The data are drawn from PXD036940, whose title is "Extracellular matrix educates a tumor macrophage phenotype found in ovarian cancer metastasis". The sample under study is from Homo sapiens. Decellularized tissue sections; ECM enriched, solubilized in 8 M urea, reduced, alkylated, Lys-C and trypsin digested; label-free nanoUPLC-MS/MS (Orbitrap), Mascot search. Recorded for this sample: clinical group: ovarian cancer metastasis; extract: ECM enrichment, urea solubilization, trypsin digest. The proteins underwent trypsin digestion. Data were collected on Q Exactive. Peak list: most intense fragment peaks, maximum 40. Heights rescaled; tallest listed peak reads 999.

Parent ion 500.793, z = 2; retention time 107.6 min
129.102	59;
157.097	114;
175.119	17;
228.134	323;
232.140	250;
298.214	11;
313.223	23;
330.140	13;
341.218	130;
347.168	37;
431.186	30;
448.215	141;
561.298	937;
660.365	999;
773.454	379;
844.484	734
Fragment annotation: 175.12 is y1; 232.14 is y2; 347.17 is y3; 448.22 is y4; 561.30 is y5; 660.37 is y6; 773.45 is y7; 844.48 is y8; 157.10 is b1; 228.13 is b2; 341.22 is b3; 330.14 is y3-NH3; 431.19 is y4-NH3; 129.10 is a1; 313.22 is a3
Proposed sequence: (carb)-IALVITDGR (prob. 0.85); alternatively another sequence or form (prob. 0.15)
Formula: C43H77N13O14
Bonds covered: 8 of 8
Source protein: Collagen alpha-1(VI) chain (COL6A1, P12109)
Location: 723-731
Organism: Homo sapiens
Observed mass: 999.571 Da